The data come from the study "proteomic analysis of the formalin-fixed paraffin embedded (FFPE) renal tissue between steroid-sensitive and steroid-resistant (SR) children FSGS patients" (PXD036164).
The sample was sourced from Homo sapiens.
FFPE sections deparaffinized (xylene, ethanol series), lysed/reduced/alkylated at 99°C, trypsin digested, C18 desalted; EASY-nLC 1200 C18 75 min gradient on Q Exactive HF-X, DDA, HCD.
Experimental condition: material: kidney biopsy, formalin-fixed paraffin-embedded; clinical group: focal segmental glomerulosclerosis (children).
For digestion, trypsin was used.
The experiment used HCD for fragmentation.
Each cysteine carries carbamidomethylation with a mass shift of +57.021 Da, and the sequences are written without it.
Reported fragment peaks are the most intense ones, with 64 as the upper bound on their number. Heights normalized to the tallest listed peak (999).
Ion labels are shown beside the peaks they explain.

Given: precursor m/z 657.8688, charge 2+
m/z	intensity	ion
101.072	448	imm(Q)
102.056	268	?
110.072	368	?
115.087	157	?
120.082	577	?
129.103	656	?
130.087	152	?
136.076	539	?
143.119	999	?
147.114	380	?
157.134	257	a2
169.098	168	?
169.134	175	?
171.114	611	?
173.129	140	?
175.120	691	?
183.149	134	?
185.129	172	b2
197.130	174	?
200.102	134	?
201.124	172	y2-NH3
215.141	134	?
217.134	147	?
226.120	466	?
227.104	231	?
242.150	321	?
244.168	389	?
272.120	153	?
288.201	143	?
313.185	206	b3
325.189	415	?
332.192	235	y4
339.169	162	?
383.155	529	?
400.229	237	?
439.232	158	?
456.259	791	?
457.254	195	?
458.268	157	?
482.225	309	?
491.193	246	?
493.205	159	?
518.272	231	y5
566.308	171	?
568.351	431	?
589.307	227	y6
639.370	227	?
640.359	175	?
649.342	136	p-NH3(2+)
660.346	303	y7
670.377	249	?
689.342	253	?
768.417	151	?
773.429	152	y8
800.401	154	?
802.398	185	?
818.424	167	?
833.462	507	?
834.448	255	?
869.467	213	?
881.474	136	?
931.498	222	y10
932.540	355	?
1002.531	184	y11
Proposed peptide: ALQASALAAWGGKA
Probability: 90%
PTMs: none; Elemental formula: C59H95N17O17; Monoisotopic mass: 1313.7092 Da; Share of listed intensity explained: 16%; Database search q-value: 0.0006; Protein: Fructose-bisphosphate aldolase B (ALDOB, P05062); Location: 305-318; Species: Homo sapiens; Neutral mass: 1313.723 Da; Stretches of unproven order: A1-L2, S5-A6, G11-A14